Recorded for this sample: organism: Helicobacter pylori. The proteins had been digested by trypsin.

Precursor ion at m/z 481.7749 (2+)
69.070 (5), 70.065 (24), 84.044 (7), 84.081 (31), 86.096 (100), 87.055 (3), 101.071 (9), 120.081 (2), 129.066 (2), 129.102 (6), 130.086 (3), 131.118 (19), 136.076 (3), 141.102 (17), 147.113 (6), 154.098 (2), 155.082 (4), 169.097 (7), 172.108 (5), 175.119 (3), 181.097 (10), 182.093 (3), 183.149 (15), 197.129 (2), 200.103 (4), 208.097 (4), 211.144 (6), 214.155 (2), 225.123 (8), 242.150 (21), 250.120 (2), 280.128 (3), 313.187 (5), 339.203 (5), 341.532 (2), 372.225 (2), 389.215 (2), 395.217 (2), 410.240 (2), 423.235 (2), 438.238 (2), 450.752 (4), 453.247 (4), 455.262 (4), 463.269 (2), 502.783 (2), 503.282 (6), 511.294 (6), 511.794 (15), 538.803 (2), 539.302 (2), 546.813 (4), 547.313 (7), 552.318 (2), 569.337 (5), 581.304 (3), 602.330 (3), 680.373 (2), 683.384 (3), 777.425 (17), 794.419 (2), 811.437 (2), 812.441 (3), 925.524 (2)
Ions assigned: y1 +R at 175.119; y5 at 581.304; y6 +V at 680.373; y7 +P at 777.425; y7^2+ at 389.215; b6^2+ at 313.187; imm P at 70.065; imm K-17 at 84.081; imm Y at 136.076
Peptide call: (cam)-KPVVGSYR, less likely or K(cam)PVVGSYR, less likely
The site of the modification is ambiguous.